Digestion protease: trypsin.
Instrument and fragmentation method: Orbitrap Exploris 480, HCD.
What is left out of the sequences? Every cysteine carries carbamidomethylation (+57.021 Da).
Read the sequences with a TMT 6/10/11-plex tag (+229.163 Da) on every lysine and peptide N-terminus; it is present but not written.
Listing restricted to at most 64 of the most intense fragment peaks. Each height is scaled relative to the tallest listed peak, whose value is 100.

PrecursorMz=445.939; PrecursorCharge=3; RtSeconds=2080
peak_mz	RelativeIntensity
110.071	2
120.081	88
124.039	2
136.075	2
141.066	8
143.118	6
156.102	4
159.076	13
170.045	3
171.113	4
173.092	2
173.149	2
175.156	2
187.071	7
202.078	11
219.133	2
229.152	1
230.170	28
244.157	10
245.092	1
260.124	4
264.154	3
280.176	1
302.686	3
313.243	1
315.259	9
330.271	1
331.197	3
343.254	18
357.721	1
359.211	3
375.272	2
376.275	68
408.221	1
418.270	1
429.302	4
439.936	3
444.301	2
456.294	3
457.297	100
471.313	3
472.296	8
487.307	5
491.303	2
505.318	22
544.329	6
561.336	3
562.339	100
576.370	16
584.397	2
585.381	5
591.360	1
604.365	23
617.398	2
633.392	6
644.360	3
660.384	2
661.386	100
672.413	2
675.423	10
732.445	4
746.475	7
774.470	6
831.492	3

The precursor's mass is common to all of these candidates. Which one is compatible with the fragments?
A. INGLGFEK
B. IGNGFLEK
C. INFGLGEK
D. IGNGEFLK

INFGLGEK, labeled C. Looking at matched b and y ions, we get 5 for A, 4 for B, 11 for C and 2 for D.

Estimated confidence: very strong, 99%
Interpreted peaks:
562.339 y3
661.386 b4
457.297 b2
120.081 imm(F)
376.275 y1
230.170 whole tag
604.365 b3
505.318 y2
343.254 b1
576.370 a3
159.076 internal-GE-CO
675.423 y4
244.157 y2-H2O^2
315.259 a1
746.475 a5
187.071 internal-GE
143.118 internal-GL-CO
633.392 a4
544.329 y3-H2O
774.470 b5
487.307 y2-H2O
429.302 a2
171.113 internal-GL
732.445 y5
831.492 b6
439.936 precursor-H2O^3
644.360 b4-NH3
357.721 y5-H2O^2